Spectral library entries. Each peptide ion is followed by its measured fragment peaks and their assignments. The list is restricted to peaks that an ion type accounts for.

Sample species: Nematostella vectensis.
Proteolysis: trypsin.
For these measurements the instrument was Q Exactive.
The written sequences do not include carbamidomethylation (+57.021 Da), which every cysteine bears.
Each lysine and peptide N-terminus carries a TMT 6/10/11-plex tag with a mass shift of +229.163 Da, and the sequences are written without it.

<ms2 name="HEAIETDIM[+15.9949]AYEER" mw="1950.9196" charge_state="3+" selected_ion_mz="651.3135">
<mass_to_charge>102.05 110.07 136.08 158.09 175.12 217.08 230.17 243.13 304.16 367.23 433.20 496.27 539.31 567.31 596.27 667.30 680.39 750.34 809.43 814.34 863.42 892.47 910.48 927.42 978.45 1007.50 1025.51 1079.50 1208.54</mass_to_charge>
<intensity>16 8 6 4 23 4 25 5 20 17 9 51 10 100 19 34 38 40 30 17 16 9 6 4 9 18 48 11 5</intensity>
<label>"imm(E)" "imm(H)" "imm(Y)" "y1-NH3" "y1" "int(TD)" "cleaved tag" "int(IE)" "y2" "b1" "y3" "b2" "a3" "b3" "y4" "y5" "b4" "y6-CH4SO" "b5" "y6" "y7-CH4SO" "b6-H2O" "b6" "y7" "y8-CH4SO" "b7-H2O" "b7" "y9-CH4SO" "y10-CH4SO"</label>
</ms2>
How sure: 99%